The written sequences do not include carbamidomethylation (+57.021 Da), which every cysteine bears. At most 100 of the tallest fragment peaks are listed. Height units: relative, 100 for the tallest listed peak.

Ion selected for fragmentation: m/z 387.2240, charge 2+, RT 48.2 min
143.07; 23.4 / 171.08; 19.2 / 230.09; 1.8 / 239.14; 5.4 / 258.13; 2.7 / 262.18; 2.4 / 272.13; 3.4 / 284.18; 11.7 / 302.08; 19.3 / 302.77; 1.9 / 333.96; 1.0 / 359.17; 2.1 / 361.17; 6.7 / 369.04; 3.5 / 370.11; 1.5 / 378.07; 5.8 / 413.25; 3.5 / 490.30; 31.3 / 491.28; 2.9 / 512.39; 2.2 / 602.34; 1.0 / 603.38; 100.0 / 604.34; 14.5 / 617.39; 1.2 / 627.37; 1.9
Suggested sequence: GLIEVDK (almost certain)
Modifications: none | Precursor error: +0.5 ppm | Matched intensity: 88% | Source protein: Dihydrolipoyl dehydrogenase (HNR31_000918, A0A7W0BXL3) | Protein positions: 294-300 | Organism: Thermaerobacillus caldiproteolyticus
Assignments: [(603.38, "y5+"), (490.30, "y4+"), (143.07, "a2+"), (302.08, "y5++"), (171.08, "b2+"), (604.34, "y5+ iso1"), (284.18, "b3+"), (361.17, "y3+"), (413.25, "b4+"), (491.28, "y4+ iso1"), (262.18, "y2+"), (512.39, "b5+"), (627.37, "b6+")]

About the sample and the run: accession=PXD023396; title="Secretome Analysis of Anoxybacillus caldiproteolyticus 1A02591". Species of origin: Thermaerobacillus caldiproteolyticus. Sample conditions: strain: 1A02591; material: culture supernatant (secretome); medium: casein medium (0.3% casein, 0.2% yeast extract, artificial seawater, pH 7.5); time: 12 h growth at 55°C; extract: TCA/acetone precipitated proteins, trypsin digest; genome: JAEILW000000000. Digestion was done with trypsin. Acquisition details: instrument LTQ Orbitrap Elite, fragmentation CID. Fragment m/z values are accurate only to about 0.5.